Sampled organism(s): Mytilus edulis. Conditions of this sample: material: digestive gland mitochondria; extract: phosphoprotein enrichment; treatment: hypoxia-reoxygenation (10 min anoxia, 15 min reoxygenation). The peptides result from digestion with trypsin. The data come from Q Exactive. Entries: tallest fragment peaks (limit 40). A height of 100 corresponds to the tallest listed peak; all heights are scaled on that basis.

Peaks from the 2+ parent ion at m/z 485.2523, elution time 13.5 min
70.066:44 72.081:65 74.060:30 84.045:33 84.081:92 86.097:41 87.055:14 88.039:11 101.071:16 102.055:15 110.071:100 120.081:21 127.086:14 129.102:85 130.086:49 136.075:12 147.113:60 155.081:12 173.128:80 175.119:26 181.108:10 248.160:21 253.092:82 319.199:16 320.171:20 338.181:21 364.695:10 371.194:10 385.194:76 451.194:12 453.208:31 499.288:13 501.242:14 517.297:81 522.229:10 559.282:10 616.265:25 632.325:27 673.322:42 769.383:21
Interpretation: SLHDPTATK [0.99]
Modifications: none
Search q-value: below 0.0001
Protein match: APMAP (MEDL_41583, A0A8S3T417)
Protein positions: 364-372
Precursor neutral mass: 968.490 Da
Order not fixed by the main ion series: S1-L2, P5-T6
Marked peaks: immonium P = 70.066, immonium T = 74.060, immonium K-NH3 = 84.081, immonium L/I = 86.097, immonium D = 88.039, immonium H = 110.071, y1-H2O = 129.102, y1-NH3 = 130.086, y1 = 147.113, a2 = 173.128, y2 = 248.160, int HD = 253.092, y3 = 319.199, b3-H2O = 320.171, b3 = 338.181, int PTAT = 371.194, y7(2+) = 385.194, int HDPT = 451.194, b4 = 453.208, y5-H2O = 499.288, y5 = 517.297, y6 = 632.325, y7 = 769.383